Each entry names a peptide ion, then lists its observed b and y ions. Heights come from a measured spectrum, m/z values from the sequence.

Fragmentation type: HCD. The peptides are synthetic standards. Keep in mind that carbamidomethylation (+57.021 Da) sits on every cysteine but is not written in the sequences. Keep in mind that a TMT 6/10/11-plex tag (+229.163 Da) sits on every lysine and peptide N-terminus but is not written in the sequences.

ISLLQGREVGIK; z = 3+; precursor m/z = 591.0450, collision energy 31
714.940/100(y(11)^2+) 546.381/72(y(3)) 376.276/47(y(1)) 499.321/47(b(7)^2+)
656.454/40(b(4)) 645.450/36(y(4)) 343.254/34(b(1)) 774.492/34(y(5))
543.370/28(b(3)) 784.513/26(b(5)) 563.843/22(b(8)^2+) 698.430/21(b(11)^2+)
671.424/19(y(10)^2+) 489.360/13(y(2)) 614.882/13(y(9)^2+) 430.286/11(b(2))
641.888/11(b(10)^2+) 494.311/9(y(7)^2+) 558.340/9(y(8)^2+) 613.377/9(b(9)^2+)

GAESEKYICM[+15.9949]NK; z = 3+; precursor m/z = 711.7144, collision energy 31
668.879/100(b(8)^2+) 612.337/72(b(7)^2+) 530.806/42(b(6)^2+) 748.895/33(b(9)^2+)
487.271/27(b(3)) 797.385/27(y(4)) 703.346/25(b(5)) 376.276/22(y(1))
490.319/20(y(2)) 715.899/20(y(7)^2+) 888.457/16(y(10)^2+) 823.936/14(y(9)^2+)
879.434/12(b(11)^2+) 910.469/12(y(5)) 358.229/11(b(2)) 637.354/11(y(3))
287.192/9(b(1)) 822.412/8(b(10)^2+) 399.196/6(y(4)^2+) 1073.532/6(y(6))
574.303/5(b(4)) 923.976/5(y(11)^2+) 1223.667/4(b(7)) 1060.604/2(b(6))
455.738/1(y(5)^2+)

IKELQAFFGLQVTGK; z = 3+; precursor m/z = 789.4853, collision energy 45
535.852/100(b(5)^2+) 571.371/60(b(6)^2+) 534.345/56(y(3)) 415.281/50(b(3)^2+)
433.297/39(y(2)) 471.823/34(b(4)^2+) 633.413/25(y(4)) 644.905/22(b(7)^2+)
376.276/18(y(1)) 829.555/17(b(3)) 1070.697/16(b(5)) 343.254/12(b(1))
942.639/11(b(4)) 700.512/8(b(2)) 746.950/8(b(9)^2+) 761.472/8(y(5))
1141.734/8(b(6)) 350.760/6(b(2)^2+) 718.439/6(b(8)^2+) 931.577/6(y(7))
1288.803/3(b(7)) 874.556/2(y(6)) 1078.646/2(y(8)) 1435.871/1(b(8))
1492.893/1(b(9))

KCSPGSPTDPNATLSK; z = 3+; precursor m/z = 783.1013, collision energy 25
694.866/100(b(9)^2+) 959.572/41(y(7)) 538.302/12(b(6)^2+) 463.308/11(y(2))
480.290/10(y(7)^2+) 636.854/10(y(10)^2+) 637.352/10(b(8)^2+) 677.440/10(y(4))
835.932/9(b(12)^2+) 576.392/7(y(3)) 1075.597/7(b(6)) 800.414/6(b(11)^2+)
1388.724/6(b(9)) 748.477/5(y(5)) 886.456/5(b(13)^2+) 417.749/4(b(3)^2+)
800.923/4(y(14)^2+) 376.276/3(y(1)) 942.998/3(b(14)^2+) 1074.599/3(y(8))
1272.700/3(y(10)) 1273.698/3(b(8)) 494.786/2(b(5)^2+) 537.803/2(y(8)^2+)
743.392/2(b(10)^2+) 757.407/2(y(13)^2+) 834.491/2(b(3)) 862.520/2(y(6))
986.514/2(b(15)^2+) 374.233/1(b(2)^2+) 1175.647/1(y(9))

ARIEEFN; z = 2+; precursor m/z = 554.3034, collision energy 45
570.393/100(b(3)) 350.221/90(b(4)^2+) 414.742/79(b(5)^2+) 133.061/71(y(1))
301.207/56(b(1)) 488.277/26(b(6)^2+) 457.308/25(b(2)) 828.478/24(b(5))
280.129/21(y(2))

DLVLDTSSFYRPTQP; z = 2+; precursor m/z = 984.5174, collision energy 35
345.197/100(b(1)) 458.281/74(b(2)) 557.350/60(b(3)) 785.461/39(b(5))
1183.574/23(y(10)) 670.434/16(b(4)) 442.230/11(y(4)) 1411.685/10(y(12))
1298.601/9(y(11)) 763.906/8(b(11)^2+) 1510.754/7(y(13)) 886.508/5(b(6))
1060.572/5(b(8)) 1082.526/5(y(9)) 598.331/4(y(5)) 761.394/4(y(6))
973.540/4(b(7)) 995.495/4(y(8)) 1623.838/4(y(14)) 926.986/3(b(14)^2+)
1207.641/3(b(9)) 1370.704/3(b(10)) 116.071/2(y(1)) 244.129/2(y(2))
908.462/2(y(7)) 862.956/1(b(13)^2+) 1526.805/1(b(11))

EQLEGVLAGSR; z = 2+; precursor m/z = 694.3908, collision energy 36
885.488/100(b(6)) 659.383/90(y(7)) 786.419/87(b(5)) 359.213/83(b(1))
487.271/69(b(2)) 729.398/62(b(4)) 175.119/60(y(1)) 1029.569/58(y(10))
998.572/46(b(7)) 788.426/41(y(8)) 901.510/41(y(9)) 600.355/39(b(3))
1069.609/27(b(8)) 390.210/19(y(4)) 503.294/19(y(5)) 1213.663/19(b(10))
319.172/14(y(3)) 1126.631/12(b(9)) 602.362/8(y(6)) 262.151/6(y(2))

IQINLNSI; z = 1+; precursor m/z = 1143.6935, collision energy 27
811.524/100(b(5)) 584.397/93(b(3)) 698.440/87(b(4)) 471.313/85(b(2))
925.567/81(b(6)) 1012.599/47(b(7)) 343.254/38(b(1)) 801.446/13(y(7))
560.304/3(y(5)) 333.177/2(y(3)) 673.388/2(y(6))

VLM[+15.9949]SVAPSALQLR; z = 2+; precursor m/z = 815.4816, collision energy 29
329.239/100(b(1)) 784.468/68(y(7)) 442.323/57(b(2)) 846.496/44(b(6))
855.505/43(y(8)) 175.119/33(y(1)) 775.459/33(b(5)) 1041.605/26(y(10))
1301.725/19(y(12)) 589.358/17(b(3)) 954.573/13(y(9)) 1188.641/11(y(11))
676.390/10(b(4)) 288.203/7(y(2)) 1214.702/5(b(10)) 416.262/4(y(3))
529.346/4(y(4)) 1101.618/4(b(9)) 600.383/3(y(5)) 1030.580/3(b(8))
1342.760/3(b(11)) 1455.844/3(b(12)) 687.415/2(y(6))

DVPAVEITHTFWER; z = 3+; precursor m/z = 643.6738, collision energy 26
840.466/100(b(6)) 738.357/78(y(5)) 612.355/75(b(4)) 875.416/67(y(6))
438.212/59(y(6)^2+) 711.424/57(b(5)) 976.464/57(y(7)) 488.735/47(y(7)^2+)
637.309/41(y(4)) 646.856/39(b(10)^2+) 545.277/35(y(8)^2+) 175.119/32(y(1))
596.332/28(b(9)^2+) 953.551/24(b(7)) 1054.598/24(b(8)) 444.266/23(b(2))
609.799/22(y(9)^2+) 877.951/21(b(13)^2+) 490.241/15(y(3)) 1089.548/14(y(8))
1218.590/11(y(9)) 720.390/10(b(11)^2+) 659.333/8(y(10)^2+) 743.378/8(y(12)^2+)
813.430/8(b(12)^2+) 304.162/6(y(2)) 345.197/5(b(1)) 792.912/3(y(13)^2+)

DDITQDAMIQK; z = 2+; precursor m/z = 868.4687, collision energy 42
460.224/100(b(2)) 376.276/46(y(1)) 917.441/45(b(6)) 345.197/26(b(1))
504.334/21(y(2)) 988.478/21(b(7)) 573.308/17(b(3)) 1119.519/12(b(8))
674.356/11(b(4)) 819.496/10(y(5)) 617.418/8(y(3)) 748.459/8(y(4))
802.414/6(b(5))

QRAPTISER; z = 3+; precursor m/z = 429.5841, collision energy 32
702.378/100(y(6)) 175.119/99(y(1)) 556.817/84(b(8)^2+) 257.669/54(b(2)^2+)
605.325/50(y(5)) 391.194/49(y(3)) 504.278/48(y(4)) 492.295/43(b(7)^2+)
773.415/36(y(7)) 358.229/22(b(1)) 448.779/21(b(6)^2+) 351.693/16(y(6)^2+)
293.187/14(b(3)^2+) 392.237/13(b(5)^2+) 304.162/9(y(2)) 783.467/5(b(5))
465.262/4(y(8)^2+) 983.584/4(b(7))

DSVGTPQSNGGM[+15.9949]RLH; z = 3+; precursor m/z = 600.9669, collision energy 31
689.367/100(b(5)) 556.767/49(y(10)^2+) 823.412/30(b(14)^2+) 156.077/29(y(1))
887.415/26(y(8)) 588.319/25(b(4)) 686.340/16(y(6)) 800.383/15(y(7))
531.298/12(b(3)) 444.211/10(y(8)^2+) 345.197/7(b(1)) 400.695/6(y(7)^2+)
766.870/6(b(13)^2+) 914.478/6(b(7)) 343.674/5(y(6)^2+) 629.319/5(y(5))
1015.474/5(y(9)) 1112.527/4(y(10)) 425.262/3(y(3)) 432.229/3(b(2))
1001.510/3(b(8)) 269.161/2(y(2)) 508.241/2(y(9)^2+) 607.291/2(y(11)^2+)
315.163/1(y(5)^2+)

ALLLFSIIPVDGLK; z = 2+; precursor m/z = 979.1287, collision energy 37
857.529/100(y(6)) 546.381/81(y(3)) 527.375/76(b(3)) 640.460/58(b(4))
414.291/57(b(2)) 874.560/42(b(6)) 301.207/34(b(1)) 787.528/33(b(5))
376.276/32(y(1)) 970.613/30(y(7)) 1100.728/23(b(8)) 661.408/19(y(4))
987.644/19(b(7)) 1170.729/14(y(9)) 1317.798/13(y(10)) 1083.698/7(y(8))
489.360/6(y(2)) 1430.882/6(y(11)) 760.477/3(y(5)) 1411.876/3(b(11))
1543.966/3(y(12)) 1657.050/1(y(13))